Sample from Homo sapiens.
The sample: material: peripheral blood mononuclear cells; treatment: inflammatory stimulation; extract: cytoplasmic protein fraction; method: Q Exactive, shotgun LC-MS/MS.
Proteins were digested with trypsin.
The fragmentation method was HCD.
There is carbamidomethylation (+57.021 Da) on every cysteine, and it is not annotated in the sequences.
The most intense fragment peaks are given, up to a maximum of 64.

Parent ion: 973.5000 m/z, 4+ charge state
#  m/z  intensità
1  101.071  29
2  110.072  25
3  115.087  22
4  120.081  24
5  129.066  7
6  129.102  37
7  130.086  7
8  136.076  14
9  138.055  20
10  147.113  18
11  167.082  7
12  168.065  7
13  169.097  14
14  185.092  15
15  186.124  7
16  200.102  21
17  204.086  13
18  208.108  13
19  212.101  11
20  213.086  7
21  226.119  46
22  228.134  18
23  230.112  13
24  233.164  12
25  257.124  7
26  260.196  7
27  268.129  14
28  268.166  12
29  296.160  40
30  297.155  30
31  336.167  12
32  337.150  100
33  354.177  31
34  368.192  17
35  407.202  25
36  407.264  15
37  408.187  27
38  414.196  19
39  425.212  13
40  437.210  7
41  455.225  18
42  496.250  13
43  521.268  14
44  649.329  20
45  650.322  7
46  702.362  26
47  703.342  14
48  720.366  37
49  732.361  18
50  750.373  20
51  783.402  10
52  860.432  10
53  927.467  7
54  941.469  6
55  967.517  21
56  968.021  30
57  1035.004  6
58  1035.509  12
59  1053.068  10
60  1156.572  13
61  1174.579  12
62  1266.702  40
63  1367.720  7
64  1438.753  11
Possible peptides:
1. QPQAPPTPQQTPSTQAQGLPAQ(+0.98)AQATPQHQQQLFLK: 0.25
2. QPQAPPTPQQTPSTQAQGLPAQAQ(+0.98)ATPQHQQQLFLK: 0.25
3. QPQAPPTPQQTPSTQ(+0.98)AQGLPAQAQATPQHQQQLFLK: 0.15
4. QPQAPPTPQQTPSTQAQ(+0.98)GLPAQAQATPQHQQQLFLK: 0.15
Species: Homo sapiens
Measured neutral mass: 3889.971 Da
Fragment annotation for the leading candidate: {"147.113": "y1", "260.196": "y2", "407.264": "y3", "1266.702": "y10", "1367.720": "y11", "1438.753": "y12", "968.021": "y17++", "1053.068": "y19++", "226.119": "b2", "354.177": "b3", "425.212": "b4", "720.366": "b7", "1174.579": "b11", "129.102": "y1-H2O", "130.086": "y1-NH3", "208.108": "b2-H2O", "336.167": "b3-H2O", "337.150": "b3-NH3", "407.202": "b4-H2O", "408.187": "b4-NH3", "702.362": "b7-H2O", "703.342": "b7-NH3", "927.467": "b9-H2O", "1156.572": "b11-H2O", "101.071": "a1", "167.082": "int. PS-H2O", "169.097": "int. AP", "185.092": "int. PS", "200.102": "int. QA", "212.101": "int. QT-H2O", "230.112": "int. QT", "257.124": "int. QQ", "268.166": "int. GLP", "296.160": "int. PPT", "297.155": "int. PQA", "414.196": "int. QTPS", "455.225": "int. TPQQ", "521.268": "int. PPTPQ", "649.329": "int. PPTPQQ", "110.072": "imm(H)", "120.081": "imm(F)"}